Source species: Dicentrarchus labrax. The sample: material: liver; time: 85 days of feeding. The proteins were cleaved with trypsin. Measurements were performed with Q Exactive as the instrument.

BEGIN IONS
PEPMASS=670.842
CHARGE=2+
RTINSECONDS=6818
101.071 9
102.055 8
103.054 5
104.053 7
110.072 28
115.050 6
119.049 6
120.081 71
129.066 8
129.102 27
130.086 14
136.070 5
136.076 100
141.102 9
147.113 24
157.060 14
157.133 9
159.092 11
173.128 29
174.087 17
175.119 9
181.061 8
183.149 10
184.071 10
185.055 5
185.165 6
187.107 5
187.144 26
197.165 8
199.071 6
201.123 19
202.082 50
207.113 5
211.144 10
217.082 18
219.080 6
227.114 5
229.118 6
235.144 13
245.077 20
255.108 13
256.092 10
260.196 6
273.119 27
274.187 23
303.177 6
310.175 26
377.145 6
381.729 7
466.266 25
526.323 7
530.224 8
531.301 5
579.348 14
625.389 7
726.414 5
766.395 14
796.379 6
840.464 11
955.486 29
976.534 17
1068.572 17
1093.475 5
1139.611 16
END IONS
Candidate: NSALDNFLGVYK (confidence 90%)
Formula: C61H93N15O19
Calculated mass: 1339.6772 Da
Intensity explained: 56%
Backbone bonds with an ion: 9 of 11
Order not fixed by the main ion series: N1-S2, G9-V10
Peak identities: 136.08 (immonium Y) | 120.08 (immonium F) | 202.08 (b_2+) | 955.49 (y_8+) | 129.10 (y_1-H2O+) | 273.12 (b_3+) | 310.18 (y_2+) | 466.27 (y_4+) | 147.11 (y_1+) | 201.12 (internal-LD-CO) | 174.09 (a_2+) | 1068.57 (y_9+) | 1139.61 (y_10+) | 130.09 (y_1-NH3+) | 579.35 (y_5+) | 255.11 (b_3-H2O+) | 840.46 (y_7+) | 256.09 (b_3-NH3+) | 184.07 (b_2-H2O+) | 229.12 (internal-LD) | 377.15 (internal-DNF) | 726.41 (y_6+) | 185.06 (b_2-NH3+)